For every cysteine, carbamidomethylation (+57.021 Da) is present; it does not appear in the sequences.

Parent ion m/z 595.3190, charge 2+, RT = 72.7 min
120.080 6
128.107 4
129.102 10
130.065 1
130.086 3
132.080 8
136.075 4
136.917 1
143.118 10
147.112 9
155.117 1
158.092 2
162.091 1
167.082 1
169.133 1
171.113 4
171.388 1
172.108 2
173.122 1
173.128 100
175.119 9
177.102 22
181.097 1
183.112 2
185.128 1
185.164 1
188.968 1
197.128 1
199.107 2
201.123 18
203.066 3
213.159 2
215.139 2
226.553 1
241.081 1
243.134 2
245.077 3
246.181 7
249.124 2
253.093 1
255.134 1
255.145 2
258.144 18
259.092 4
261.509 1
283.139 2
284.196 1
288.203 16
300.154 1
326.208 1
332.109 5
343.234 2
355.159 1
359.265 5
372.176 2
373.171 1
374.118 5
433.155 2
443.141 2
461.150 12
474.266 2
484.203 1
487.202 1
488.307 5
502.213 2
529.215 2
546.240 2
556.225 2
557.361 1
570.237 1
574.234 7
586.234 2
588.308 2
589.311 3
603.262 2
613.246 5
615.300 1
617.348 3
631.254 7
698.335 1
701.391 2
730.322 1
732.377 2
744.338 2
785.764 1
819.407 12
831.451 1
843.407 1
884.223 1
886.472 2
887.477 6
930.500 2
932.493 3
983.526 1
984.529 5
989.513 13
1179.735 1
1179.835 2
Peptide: SLGLSDEEIVK (confidence 99%)
Mods: none | Calculated monoisotopic mass: 1188.6238 Da | Protein's organism: Homo sapiens | Neutral mass: 1188.623 Da | Residues the ladder does not order: S1-L2
Peak identities: a2 (173.128) | b2 (201.123) | b3 (258.144) | y9 (989.513) | y7 (819.407) | int SDEE (461.150) | y1-H2O (129.102) | int LG-CO (143.118) | y1 (147.112) | y2 (246.181) | int DEE (374.118) | int SDE (332.109) | y3 (359.265) | y4 (488.307) | int EE (259.092) | int LG (171.113) | int DE (245.077) | y1-NH3 (130.086) | y8 (932.493) | int SD (203.066) | y5 (617.348) | y6 (732.377) | int EI (243.134) | int EI-CO (215.139) | int EEI (372.176) | b2-H2O (183.112) | int IV (213.159) | int LGL (284.196) | int GLSD (373.171) | int DEEI (487.202) | int IV-CO (185.164) | int EE-H2O (241.081)

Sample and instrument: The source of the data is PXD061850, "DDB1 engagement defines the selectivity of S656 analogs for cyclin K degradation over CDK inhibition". The biological material was derived from Homo sapiens. Experimental condition: strain: OCI-AML5; material: cells. Proteins were proteolysed with trypsin. Recorded with HCD fragmentation (instrument: Q Exactive HF).